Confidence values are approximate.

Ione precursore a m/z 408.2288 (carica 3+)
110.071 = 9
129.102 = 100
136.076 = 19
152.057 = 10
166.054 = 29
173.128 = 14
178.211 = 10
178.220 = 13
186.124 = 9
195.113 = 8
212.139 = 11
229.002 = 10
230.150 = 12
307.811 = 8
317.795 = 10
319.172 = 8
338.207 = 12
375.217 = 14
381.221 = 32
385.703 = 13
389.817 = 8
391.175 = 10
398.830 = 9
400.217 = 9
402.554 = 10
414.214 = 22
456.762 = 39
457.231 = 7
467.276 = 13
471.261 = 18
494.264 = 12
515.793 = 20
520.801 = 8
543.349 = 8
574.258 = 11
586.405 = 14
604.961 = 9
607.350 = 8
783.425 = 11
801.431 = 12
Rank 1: KTKEELKTVM[Oxidation]
Estimated confidence: highly likely, 90%
Competing matches: none found
Mods: oxidation on M10 | Share of listed intensity explained: 21% | Protein match: Radixin (RDX, P35241) | Residues: 458-467
Fragment ions: 166.054 is y(1), 494.264 is y(4), 607.350 is y(5), 230.150 is b(2), 543.349 is y(5)-CH4SO, 801.431 is y(7)-CH4SO, 212.139 is b(2)-H2O, 471.261 is b(8)-NH3 2+, 520.801 is b(9)-NH3 2+, 402.554 is p-NH3 3+

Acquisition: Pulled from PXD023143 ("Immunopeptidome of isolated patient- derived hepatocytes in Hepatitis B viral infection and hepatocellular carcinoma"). Source species: Homo sapiens. Digestion protocol: none (no protease). The spectra come from Orbitrap Fusion Lumos, and fragmentation was by HCD.